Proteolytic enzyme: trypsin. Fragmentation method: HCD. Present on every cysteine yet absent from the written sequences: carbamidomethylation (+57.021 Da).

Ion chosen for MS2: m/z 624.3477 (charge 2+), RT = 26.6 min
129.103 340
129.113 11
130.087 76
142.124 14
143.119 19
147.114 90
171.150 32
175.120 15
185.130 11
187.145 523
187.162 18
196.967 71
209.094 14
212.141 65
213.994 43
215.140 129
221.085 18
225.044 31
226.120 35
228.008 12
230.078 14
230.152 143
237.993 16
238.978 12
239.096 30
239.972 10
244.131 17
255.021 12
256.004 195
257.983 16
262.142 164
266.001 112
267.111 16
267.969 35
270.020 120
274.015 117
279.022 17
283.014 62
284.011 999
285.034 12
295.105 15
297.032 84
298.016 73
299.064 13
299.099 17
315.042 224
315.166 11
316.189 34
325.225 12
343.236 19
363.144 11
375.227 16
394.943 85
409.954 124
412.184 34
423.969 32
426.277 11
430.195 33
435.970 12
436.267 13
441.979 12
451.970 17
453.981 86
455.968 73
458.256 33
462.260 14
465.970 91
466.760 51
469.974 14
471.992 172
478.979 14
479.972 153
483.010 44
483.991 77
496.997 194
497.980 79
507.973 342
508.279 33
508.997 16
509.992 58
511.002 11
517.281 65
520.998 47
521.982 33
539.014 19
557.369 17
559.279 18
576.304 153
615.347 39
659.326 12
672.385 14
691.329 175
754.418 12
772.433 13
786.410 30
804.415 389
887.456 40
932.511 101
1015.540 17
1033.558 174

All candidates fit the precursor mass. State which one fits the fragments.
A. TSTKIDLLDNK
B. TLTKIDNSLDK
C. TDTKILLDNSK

(B)
Per candidate, the matched b and y ions number 1 for A, 14 for B and 3 for C.

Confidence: 0.99
Labelled peaks:
y1-H2O: 129.103
y1-NH3: 130.087
y1: 147.114
a2: 187.145
b2: 215.140
y2-H2O: 244.131
y2: 262.142
int NSL: 315.166
b3: 316.189
int LTK-H2O: 325.225
int LTK: 343.236
y3: 375.227
b4-H2O: 426.277
int IDNS: 430.195
y4: 462.260
y8++: 466.760
y9-H2O++: 508.279
y9++: 517.281
b5: 557.369
y5-NH3: 559.279
y5: 576.304
precursor-H2O++: 615.347
y6: 691.329
y7-H2O: 786.410
y7: 804.415
y8: 932.511
y9-H2O: 1015.540
y9: 1033.558